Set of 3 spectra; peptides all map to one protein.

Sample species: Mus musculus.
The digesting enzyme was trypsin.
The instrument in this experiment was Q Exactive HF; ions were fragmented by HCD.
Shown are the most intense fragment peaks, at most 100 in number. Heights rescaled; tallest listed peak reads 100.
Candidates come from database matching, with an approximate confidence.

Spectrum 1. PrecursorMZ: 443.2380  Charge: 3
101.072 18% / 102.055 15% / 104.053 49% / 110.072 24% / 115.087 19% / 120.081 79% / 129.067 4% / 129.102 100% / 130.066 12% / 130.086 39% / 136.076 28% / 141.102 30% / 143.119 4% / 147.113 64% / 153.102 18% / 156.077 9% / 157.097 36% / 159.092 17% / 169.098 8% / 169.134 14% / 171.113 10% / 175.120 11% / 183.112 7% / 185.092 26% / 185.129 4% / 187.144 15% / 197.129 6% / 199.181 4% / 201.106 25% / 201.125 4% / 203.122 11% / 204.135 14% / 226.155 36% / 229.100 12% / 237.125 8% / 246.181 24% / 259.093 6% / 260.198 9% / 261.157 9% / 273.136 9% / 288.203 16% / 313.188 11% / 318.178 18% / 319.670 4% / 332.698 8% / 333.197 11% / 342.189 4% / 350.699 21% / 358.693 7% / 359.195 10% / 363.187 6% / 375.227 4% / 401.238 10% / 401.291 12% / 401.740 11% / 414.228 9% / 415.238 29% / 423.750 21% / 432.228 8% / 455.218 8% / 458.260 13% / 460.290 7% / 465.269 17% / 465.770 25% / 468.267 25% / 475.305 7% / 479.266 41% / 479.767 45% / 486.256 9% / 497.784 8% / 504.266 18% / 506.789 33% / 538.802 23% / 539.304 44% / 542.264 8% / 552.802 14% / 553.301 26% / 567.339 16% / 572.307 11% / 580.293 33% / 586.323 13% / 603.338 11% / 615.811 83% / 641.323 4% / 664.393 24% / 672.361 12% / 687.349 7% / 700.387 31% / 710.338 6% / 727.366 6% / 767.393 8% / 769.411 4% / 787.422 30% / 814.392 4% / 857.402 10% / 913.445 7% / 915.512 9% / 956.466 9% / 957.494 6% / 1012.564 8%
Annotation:
147.113	y1 +K
246.181	y2 +V
375.227	y3 +E
504.266	y4 +E
603.338	y5 +V
700.387	y6 +P
350.699	y6 2+
787.422	y7 +S
915.512	y8 +K
458.260	y8 2+
1012.564	y9 +P
506.789	y9 2+
572.307	y10 2+ +M
414.228	y11 3+ +P
185.092	b2 +SP
363.187	b7 2+
129.102	y1-H2O
130.086	y1-NH3
486.256	y4-H2O
342.189	y6-NH3 2+
769.411	y7-H2O
497.784	y9-H2O 2+
157.097	a2
313.188	internal PKS
102.055	imm(E)
104.053	imm(M)
Match: SPMPKSPVEEVK - high, 99%

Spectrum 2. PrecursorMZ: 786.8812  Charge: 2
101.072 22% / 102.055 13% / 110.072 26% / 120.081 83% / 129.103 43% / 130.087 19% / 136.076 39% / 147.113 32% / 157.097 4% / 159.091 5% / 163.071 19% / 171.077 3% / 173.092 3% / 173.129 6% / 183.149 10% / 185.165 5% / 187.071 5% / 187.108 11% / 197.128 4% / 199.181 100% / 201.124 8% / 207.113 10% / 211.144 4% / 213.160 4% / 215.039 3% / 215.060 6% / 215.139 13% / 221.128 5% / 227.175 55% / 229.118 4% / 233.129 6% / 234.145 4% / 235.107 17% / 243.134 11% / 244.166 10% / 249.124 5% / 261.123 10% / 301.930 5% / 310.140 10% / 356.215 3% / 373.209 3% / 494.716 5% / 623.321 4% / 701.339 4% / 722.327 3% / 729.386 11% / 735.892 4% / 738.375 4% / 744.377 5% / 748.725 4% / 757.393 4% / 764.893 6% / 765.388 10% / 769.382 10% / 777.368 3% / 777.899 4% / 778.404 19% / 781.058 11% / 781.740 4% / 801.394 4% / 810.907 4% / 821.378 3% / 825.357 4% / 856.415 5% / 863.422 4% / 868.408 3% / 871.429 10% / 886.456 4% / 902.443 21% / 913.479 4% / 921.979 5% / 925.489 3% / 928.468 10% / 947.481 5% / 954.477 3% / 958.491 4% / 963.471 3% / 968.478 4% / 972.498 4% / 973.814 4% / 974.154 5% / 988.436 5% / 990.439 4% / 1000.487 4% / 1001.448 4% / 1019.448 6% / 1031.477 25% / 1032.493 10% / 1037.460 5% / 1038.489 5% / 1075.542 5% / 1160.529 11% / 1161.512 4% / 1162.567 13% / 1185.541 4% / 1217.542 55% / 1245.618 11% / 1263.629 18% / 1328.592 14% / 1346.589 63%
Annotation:
163.071	y2 +SG
310.140	y3 +F
801.394	y7
902.443	y8 +T
1031.477	y9 +E
1160.529	y10 +E
1217.542	y11 +G
1346.589	y12 +E
227.175	b2 +LL
356.215	b3 +E
928.468	b8
1075.542	b9 +F
1162.567	b10 +S
1263.629	b11 +T
1328.592	y12-H2O
1245.618	b11-H2O
623.321	b11-H2O 2+
199.181	a2
187.071	internal EG
207.113	internal FS-CO
215.139	internal LE-CO
221.128	internal TF-CO
235.107	internal FS
243.134	internal LE
249.124	internal TF
102.055	imm(E)
120.081	imm(F)
Match: LLEGEETRFSTFSG - high, 99%

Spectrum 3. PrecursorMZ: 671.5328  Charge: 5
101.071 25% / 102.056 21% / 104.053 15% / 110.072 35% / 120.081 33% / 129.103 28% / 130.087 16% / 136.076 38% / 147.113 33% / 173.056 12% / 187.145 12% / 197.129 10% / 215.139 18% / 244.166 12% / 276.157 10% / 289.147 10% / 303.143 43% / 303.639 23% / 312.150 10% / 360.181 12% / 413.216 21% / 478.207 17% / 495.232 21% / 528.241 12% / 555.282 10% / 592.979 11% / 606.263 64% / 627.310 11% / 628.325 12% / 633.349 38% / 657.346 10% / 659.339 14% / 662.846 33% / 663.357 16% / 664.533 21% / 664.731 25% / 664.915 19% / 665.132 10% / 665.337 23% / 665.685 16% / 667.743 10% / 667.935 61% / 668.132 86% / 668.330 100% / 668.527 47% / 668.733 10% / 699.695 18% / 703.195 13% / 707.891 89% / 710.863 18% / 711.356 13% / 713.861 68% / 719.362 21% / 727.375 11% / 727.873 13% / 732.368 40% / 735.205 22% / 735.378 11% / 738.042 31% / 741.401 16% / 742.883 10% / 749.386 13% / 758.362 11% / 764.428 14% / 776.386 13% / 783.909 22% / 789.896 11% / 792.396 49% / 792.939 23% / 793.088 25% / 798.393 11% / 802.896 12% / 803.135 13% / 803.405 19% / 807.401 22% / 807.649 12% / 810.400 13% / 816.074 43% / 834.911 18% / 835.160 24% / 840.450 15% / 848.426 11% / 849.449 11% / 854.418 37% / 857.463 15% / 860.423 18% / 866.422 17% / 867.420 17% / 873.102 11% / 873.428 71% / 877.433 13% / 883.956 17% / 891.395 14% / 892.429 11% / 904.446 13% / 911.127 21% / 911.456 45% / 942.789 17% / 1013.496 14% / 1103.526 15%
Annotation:
147.113	y1 +K
276.157	y2 +E
413.216	y3 +H
528.241	y4 +N(+0.98)
627.310	y5 +V
758.362	y6 +M
699.695	y17 3+
738.042	y18 3+ +D
792.396	y19 3+ +Y
816.074	y20 3+ +A
854.418	y21 3+ +D
873.428	y22 3+ +G
911.127	y23 3+ +L
495.232	b5
312.150	b6 2+ +Q
892.429	b16 2+
1013.496	b18 2+ +EL
942.789	b25 3+
129.103	y1-H2O
130.087	y1-NH3
478.207	b5-NH3
606.263	b6-NH3
303.143	b6-H2O 2+
303.639	b6-NH3 2+
360.181	b7-NH3 2+
891.395	b9-NH3
101.071	a1
667.935	p-H2O 5+
668.132	p-NH3 5+
102.056	imm(E)
104.053	imm(M)
110.072	imm(H)
136.076	imm(Y)
668.330	p-NH3 5+ iso1
668.527	p-NH3 5+ iso2
668.733	p-NH3 5+ iso3
911.456	y23 3+ iso1
Match: QASHAQLGDAYDQEIRELRATLEMVN(+0.98)HEK - high, 98%

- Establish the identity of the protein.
  Neurofilament medium polypeptide (Nefm, P08553).

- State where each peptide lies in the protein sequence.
  QASHAQLGDAYDQEIRELRATLEMVNHEK (138-166), LLEGEETRFSTFSG (402-415), SPMPKSPVEEVK (605-616).

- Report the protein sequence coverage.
  Sequence coverage is 6% (55 of 848 residues).